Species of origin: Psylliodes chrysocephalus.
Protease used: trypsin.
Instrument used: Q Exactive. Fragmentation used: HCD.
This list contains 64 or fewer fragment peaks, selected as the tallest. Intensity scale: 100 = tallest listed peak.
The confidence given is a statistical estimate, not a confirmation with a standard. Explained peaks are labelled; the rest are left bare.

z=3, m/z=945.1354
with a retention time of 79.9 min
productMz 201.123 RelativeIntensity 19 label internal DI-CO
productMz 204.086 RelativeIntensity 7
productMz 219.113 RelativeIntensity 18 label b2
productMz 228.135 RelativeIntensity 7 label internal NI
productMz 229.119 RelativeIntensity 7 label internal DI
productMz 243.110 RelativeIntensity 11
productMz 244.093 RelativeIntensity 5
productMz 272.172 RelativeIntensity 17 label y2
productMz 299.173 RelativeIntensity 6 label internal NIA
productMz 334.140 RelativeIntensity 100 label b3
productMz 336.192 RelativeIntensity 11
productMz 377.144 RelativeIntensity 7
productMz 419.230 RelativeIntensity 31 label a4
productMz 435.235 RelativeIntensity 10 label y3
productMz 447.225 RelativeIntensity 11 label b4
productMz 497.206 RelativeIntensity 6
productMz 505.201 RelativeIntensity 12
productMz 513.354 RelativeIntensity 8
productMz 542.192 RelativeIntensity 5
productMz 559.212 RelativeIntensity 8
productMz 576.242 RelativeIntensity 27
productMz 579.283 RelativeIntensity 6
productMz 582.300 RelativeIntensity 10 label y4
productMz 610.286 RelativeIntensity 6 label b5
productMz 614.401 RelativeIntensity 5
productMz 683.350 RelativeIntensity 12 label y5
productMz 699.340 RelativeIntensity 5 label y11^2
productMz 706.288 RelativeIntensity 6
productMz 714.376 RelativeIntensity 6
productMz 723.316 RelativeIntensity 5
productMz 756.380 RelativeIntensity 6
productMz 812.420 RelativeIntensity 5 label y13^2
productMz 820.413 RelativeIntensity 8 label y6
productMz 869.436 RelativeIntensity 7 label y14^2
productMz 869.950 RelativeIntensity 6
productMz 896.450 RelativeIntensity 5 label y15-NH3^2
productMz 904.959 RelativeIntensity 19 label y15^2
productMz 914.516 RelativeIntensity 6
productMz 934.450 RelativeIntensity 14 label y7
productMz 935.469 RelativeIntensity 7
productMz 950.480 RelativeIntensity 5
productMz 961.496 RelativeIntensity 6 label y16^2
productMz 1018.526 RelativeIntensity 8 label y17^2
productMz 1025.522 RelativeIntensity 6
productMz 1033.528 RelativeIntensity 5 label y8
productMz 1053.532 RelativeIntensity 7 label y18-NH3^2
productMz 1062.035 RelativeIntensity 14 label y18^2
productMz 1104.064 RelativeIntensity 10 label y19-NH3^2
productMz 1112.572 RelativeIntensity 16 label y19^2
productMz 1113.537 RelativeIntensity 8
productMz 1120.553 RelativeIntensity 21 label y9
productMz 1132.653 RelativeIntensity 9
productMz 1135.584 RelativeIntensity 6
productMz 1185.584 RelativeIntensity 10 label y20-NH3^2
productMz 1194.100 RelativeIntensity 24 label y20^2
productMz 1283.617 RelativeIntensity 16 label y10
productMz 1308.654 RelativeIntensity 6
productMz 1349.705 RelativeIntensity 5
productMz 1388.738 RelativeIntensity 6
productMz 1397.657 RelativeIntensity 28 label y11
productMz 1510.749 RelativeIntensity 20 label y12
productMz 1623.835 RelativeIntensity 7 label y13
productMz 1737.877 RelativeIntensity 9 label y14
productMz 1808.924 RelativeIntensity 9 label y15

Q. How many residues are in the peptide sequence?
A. The peptide has 24 residues.

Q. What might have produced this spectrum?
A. FADIYTSNIANLLNYSVNHTFYPR
Conf.: 99%